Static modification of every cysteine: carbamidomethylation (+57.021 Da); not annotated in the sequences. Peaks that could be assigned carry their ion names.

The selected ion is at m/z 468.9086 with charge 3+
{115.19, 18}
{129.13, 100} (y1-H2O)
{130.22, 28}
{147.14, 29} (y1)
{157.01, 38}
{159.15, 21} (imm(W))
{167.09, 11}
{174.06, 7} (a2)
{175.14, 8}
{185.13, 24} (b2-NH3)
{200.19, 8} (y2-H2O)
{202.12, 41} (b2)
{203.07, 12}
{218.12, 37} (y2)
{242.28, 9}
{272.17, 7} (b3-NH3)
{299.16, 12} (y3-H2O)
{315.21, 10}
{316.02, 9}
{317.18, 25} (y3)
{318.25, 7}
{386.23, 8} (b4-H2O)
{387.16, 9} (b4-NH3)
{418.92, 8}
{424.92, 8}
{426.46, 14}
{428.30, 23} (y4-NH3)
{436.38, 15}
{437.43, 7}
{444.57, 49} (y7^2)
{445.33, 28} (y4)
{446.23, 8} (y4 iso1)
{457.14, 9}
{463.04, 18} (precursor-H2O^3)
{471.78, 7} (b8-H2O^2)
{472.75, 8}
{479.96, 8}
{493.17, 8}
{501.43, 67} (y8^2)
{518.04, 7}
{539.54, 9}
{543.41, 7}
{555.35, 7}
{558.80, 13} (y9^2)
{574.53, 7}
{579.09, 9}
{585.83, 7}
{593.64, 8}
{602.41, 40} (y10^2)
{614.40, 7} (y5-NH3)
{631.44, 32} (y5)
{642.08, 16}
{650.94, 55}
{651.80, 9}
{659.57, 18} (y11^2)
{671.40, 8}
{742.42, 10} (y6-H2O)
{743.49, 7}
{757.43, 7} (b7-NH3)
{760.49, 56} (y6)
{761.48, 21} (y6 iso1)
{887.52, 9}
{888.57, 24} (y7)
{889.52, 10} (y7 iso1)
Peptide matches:
  SNSDLKEWQVAK (99%)
Intensity explained: 66%
Bond coverage: 11 of 11
Neutral mass: 1403.704 Da

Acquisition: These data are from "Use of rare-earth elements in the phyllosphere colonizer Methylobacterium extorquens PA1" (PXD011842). Species of origin: Methylorubrum extorquens PA1. The sample: strain: PA1; material: bacterial cells; setting: in planta (Arabidopsis thaliana phyllosphere). Cleavage enzyme: trypsin. Acquisition: HCD on Orbitrap Fusion. MS2 resolution: low (0.5 m/z tolerance).